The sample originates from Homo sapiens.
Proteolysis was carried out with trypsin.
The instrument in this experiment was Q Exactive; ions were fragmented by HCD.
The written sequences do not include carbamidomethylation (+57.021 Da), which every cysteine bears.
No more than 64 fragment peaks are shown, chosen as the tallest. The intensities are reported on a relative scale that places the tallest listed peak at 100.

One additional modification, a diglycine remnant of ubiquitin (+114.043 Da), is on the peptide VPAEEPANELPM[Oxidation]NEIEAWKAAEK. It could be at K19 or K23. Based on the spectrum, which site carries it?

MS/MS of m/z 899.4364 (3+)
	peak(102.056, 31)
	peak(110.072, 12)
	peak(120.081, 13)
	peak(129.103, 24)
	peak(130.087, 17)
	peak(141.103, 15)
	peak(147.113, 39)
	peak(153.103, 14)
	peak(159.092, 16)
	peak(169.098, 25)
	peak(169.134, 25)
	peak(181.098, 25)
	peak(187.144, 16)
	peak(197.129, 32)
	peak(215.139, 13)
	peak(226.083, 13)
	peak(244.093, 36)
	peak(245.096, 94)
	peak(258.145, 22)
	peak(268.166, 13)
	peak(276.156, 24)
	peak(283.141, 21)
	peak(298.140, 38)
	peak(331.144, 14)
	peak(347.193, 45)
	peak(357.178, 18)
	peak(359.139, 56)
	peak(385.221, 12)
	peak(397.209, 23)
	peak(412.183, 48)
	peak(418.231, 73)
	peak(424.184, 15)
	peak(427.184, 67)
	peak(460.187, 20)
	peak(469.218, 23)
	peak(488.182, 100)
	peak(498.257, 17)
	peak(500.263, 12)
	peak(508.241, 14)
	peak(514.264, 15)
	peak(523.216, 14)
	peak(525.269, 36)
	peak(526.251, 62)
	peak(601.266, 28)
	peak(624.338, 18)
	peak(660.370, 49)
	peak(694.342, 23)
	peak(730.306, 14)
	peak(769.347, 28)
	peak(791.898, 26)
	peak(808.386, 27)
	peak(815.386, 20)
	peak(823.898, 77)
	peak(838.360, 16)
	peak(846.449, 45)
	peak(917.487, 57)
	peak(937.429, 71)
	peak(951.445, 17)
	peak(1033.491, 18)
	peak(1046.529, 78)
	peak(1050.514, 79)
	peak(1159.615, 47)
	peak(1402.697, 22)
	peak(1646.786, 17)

y1 at 147.113, y3 at 347.193 and y4 at 418.231 can be matched with the modification on K19, but not with it on K23. Site: K19. Peptide: VPAEEPANELPM[Oxidation]NEIEAWK[GG]AAEK.

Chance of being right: 99%
Annotated peaks:
102.056,immonium E
129.103,y1-18
130.087,y1-17
141.103,int PA-28
147.113,y1
159.092,immonium W
169.098,int PA
169.134,a2
197.129,b2
226.083,int NE-18
244.093,int NE
245.096,int PM[Oxidation]
258.145,y2-18
268.166,b3
276.156,y2
283.141,int PAN
298.140,int PAE
347.193,y3
357.178,int NEL
359.139,int PM[Oxidation]N
385.221,int K[GG]AA
397.209,b4
412.183,int EPAN
418.231,y4
427.184,int PAEE
488.182,int PM[Oxidation]NE
498.257,a5
500.263,int AWK[GG]
508.241,b5-18
514.264,int K[GG]AAE
525.269,int PANEL
526.251,b5
601.266,int PM[Oxidation]NEI
660.370,y5
694.342,b7
730.306,int PM[Oxidation]NEIE
791.898,y13-64(2+)
808.386,b8
815.386,y13-17(2+)
823.898,y13(2+)
846.449,y6
917.487,y7
937.429,b9
1033.491,b10-17
1046.529,y8
1050.514,b10
1159.615,y9
1402.697,y11
1646.786,y13